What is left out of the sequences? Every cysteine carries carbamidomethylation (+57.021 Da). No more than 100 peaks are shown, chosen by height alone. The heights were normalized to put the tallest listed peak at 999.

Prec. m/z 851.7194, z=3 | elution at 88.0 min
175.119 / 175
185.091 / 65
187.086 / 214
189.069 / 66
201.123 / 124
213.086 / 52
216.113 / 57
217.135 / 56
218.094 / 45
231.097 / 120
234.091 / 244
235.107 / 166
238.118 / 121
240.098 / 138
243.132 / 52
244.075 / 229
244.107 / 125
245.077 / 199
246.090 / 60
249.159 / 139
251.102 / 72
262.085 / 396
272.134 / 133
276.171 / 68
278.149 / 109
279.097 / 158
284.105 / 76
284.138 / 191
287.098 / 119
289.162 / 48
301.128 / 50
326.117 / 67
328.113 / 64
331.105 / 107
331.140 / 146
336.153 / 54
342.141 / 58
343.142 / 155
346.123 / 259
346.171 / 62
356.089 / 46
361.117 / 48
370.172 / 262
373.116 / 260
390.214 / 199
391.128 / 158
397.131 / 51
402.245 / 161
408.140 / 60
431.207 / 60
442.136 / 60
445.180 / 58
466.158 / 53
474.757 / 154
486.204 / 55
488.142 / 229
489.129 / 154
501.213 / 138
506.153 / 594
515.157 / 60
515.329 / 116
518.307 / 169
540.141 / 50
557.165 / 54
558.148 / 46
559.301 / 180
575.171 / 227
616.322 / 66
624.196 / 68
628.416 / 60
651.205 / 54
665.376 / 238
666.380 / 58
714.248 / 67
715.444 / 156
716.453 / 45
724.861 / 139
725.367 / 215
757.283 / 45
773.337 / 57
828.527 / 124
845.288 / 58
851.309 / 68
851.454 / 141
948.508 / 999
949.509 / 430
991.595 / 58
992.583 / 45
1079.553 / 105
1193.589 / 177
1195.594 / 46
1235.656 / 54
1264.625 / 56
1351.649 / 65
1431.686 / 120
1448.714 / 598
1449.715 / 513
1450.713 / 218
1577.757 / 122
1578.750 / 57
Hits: {"SGWNGDNMLEPSANMPWFKGWK via the M+1 peak": 0.85}
PTMs: none | Backbone bonds with an ion: 12 of 21 | Measured neutral mass: 2552.136 Da (M+1 peak) | Residues the ladder does not order: S1-W3, G5-L9, P16-W17, G20-K22
Annotated peaks:
948.508,y7
1448.714,y12
1449.715,y12 isotope
949.509,y7 isotope
370.172,internal-PSAN
665.376,y5
1450.713,y12 2nd isotope
725.367,y12^2 isotope
390.214,y3
559.301,internal-PWFK
1193.589,y9
518.307,y4
343.142,internal-NMP
474.757,y7^2
331.140,b3
724.861,y12^2
501.213,internal-PSANM
1577.757,y13
1431.686,y12-NH3
287.098,internal-NGD
1079.553,y8
714.248,b7-NH3
616.322,internal-PWFKG
1351.649,y11
431.207,internal-PWF
666.380,y5 isotope
445.180,b4
845.288,b8-NH3
1578.750,y13 isotope
1264.625,y10
361.117,internal-DNM

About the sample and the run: The biological source of the sample is Homo sapiens. The sample: clinical group: rheumatoid arthritis; material: CD4+ T cells; method: LC-MS/MS Q Exactive. Note that fragmentation was by HCD.